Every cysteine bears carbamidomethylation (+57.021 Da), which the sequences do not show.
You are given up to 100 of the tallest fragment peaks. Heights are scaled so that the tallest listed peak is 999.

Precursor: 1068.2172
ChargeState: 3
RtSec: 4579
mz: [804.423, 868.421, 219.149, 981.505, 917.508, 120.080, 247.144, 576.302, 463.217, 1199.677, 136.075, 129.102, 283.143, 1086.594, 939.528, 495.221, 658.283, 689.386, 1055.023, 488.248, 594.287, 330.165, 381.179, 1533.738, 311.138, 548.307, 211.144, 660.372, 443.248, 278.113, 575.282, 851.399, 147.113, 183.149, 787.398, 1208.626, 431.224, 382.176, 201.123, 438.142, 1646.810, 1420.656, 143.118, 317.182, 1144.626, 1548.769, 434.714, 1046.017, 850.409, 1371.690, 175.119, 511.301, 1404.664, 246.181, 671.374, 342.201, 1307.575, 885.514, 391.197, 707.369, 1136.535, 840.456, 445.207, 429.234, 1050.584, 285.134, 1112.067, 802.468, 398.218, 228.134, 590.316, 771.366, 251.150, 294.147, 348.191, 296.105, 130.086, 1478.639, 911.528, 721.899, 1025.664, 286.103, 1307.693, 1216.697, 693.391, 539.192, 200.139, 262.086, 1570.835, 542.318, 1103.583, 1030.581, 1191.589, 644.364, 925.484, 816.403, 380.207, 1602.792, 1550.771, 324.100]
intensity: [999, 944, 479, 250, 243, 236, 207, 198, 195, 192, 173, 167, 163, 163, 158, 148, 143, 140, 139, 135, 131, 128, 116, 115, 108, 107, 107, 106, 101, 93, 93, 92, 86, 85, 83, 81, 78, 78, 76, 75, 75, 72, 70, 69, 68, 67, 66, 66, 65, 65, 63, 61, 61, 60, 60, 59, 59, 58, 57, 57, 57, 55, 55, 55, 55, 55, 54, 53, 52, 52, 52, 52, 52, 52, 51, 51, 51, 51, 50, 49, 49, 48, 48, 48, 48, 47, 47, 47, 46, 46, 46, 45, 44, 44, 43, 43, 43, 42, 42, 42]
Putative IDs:
1) FVTDLLLHFIKDQTCYNIIPLYNSM[Oxidation]K - 99%
Chemical formula: C148H228N34O41S2 | Monoisotopic mass: 3201.6243 Da | Mass error: +1.7 ppm | Matched intensity: 79% | Backbone bonds with an ion: 21 of 25 | Protein match: PH-interacting protein (PHIP, Q8WWQ0) | Location: 1251-1276 | Neutral mass: 3201.630 Da | Stretches of unproven order: F1-V2, K11-D12, Q13-C15
Peak identities: F immonium 120.080, y1-H2O 129.102, y1-NH3 130.086, Y immonium 136.075, y1 147.113, internal IP-CO 183.149, internal NI-CO 200.139, internal VT 201.123, internal IP 211.144, a2 219.149, internal NI 228.134, b2 247.144, internal LH 251.150, internal TC 262.086, internal YN 278.113, internal HF 285.134, y2 294.147, internal CY-CO 296.105, y3-CH4SO 317.182, internal CY 324.100, internal TDL 330.165, internal DLL 342.201, b3 348.191, y3 381.179, internal YNI 391.197, internal LHF 398.218, internal VTDL 429.234, y4-CH4SO 431.224, y7(2+) 434.714, internal CYN 438.142, internal TDLL 443.248, b4-H2O 445.207, b4 463.217, internal PLYN 488.248, y4 495.221, internal LLHF 511.301, internal TCYN 539.192, a5 548.307, internal PLYNS 575.282, b5 576.302, y5-CH4SO 594.287, y5 658.283, b6-H2O 671.374, b6 689.386, y6-CH4SO 707.369, b12(2+) 721.899, y6 771.366, b7 802.468, y7-CH4SO 804.423, y7-H2O 850.409, y7-NH3 851.399, y7 868.421, a8 911.528, y8-CH4SO 917.508, b8 939.528, y8 981.505, b17-H2O(2+) 1046.017, b17(2+) 1055.023, b9 1086.594, y10-CH4SO 1144.626, b10 1199.677, y10 1208.626, y11-CH4SO 1307.693, y11 1371.690

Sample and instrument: The sample under study is from Homo sapiens. The sample: clinical group: histologically normal; time: fetal; material: testis; extract: basic reversed-phase peptide fractionation; method: basic reversed-phase fractionation, LTQ Orbitrap Elite; fraction: 04. Protein cleavage by trypsin. Fragmentation type: HCD.